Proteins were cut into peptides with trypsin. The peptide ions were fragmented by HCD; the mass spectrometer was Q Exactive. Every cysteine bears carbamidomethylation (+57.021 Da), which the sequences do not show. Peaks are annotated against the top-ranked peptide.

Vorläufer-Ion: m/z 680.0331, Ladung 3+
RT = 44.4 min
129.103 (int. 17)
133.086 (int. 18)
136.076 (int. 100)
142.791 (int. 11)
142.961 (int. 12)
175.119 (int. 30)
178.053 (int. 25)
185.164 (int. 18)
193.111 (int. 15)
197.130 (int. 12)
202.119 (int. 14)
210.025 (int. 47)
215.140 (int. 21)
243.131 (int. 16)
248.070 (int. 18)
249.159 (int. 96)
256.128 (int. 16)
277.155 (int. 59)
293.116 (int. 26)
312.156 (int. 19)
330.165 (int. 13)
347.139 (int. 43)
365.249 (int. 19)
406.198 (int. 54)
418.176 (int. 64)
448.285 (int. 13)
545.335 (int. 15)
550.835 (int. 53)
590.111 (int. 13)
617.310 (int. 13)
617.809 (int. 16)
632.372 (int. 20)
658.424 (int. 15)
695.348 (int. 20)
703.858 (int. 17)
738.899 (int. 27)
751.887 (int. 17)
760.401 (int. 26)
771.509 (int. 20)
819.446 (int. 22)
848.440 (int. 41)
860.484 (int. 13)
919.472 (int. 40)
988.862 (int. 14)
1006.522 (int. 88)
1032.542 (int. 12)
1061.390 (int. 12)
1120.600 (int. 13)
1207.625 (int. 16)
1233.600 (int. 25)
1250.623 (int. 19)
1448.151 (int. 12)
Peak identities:
  175.119 y1 +R
  545.335 y4 +EIK
  848.440 y7 +SES
  919.472 y8 +A
  1006.522 y9 +S
  1250.623 y11 +SR[Deamidated]
  760.401 y14²⁺ +LGV
  277.155 b2 +LY
  406.198 b3 +E
  632.372 b5 +IL
  703.858 b13²⁺
  1233.600 y11-NH3
  617.310 y11-NH3²⁺
  751.887 y14-NH3²⁺
  695.348 b13-NH3²⁺
  249.159 a2
  215.140 internal EI-CO
  243.131 internal EI
  312.156 internal SEI-H2O
  330.165 internal SEI
  136.076 imm. Y
  617.809 y11-NH3²⁺+i
Top hit: LYEILGVSR[Deamidated]SASESEIKR - high, 90%
Modifications: citrullination on R9; Theoretical neutral mass: 2037.0742 Da; Precursor error: +1.6 ppm; Intensity explained: 55%; Cleavages seen: 11 of 17; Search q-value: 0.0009; Observed mass: 2037.077 Da